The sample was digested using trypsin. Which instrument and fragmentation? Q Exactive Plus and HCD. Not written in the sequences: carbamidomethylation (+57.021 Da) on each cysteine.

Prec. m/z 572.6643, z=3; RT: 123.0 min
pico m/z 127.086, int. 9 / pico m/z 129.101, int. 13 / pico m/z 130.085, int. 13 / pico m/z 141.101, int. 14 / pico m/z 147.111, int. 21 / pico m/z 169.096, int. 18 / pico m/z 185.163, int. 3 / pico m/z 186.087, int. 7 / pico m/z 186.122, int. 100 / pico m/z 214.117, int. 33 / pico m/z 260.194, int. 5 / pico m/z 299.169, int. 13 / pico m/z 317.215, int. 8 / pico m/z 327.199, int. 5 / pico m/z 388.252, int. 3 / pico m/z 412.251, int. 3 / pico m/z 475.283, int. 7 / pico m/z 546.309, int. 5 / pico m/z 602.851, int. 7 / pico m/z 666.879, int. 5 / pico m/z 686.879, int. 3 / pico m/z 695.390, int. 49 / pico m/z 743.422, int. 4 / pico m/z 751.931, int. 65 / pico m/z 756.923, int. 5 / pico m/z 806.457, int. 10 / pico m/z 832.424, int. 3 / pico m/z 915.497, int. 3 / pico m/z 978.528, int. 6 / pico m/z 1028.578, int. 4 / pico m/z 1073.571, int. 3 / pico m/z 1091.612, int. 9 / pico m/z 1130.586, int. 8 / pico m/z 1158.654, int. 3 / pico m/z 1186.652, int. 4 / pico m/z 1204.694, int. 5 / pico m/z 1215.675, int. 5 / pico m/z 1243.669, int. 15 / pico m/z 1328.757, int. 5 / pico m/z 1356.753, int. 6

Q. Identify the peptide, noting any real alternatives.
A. NVIGQILARFESAGLK
Confidence: 0.99

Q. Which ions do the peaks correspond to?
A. 129.101: y1-H2O, 130.085: y1-NH3, 147.111: y1, 186.087: internal GQ, 186.122: a2, 214.117: b2, 260.194: y2, 299.169: internal IGQ, 317.215: y3, 327.199: b3, 388.252: y4, 412.251: internal IGQI, 475.283: y5, 546.309: y10^2+, 602.851: y11^2+, 666.879: y12^2+, 686.879: y13-NH3^2+, 695.390: y13^2+, 743.422: y14-NH3^2+, 751.931: y14^2+, 978.528: y9, 1091.612: y10, 1204.694: y11

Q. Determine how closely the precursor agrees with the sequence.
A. Using the theoretical m/z of 572.6649, one obtains an error of -1.1 ppm.

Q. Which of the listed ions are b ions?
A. b2 and b3.

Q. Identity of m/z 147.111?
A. Ion: y1. m/z: 147.111. Corresponds to the last residue (K), charge 1+.

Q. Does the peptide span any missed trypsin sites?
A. Missed cleavages: 1; C-terminal to R9.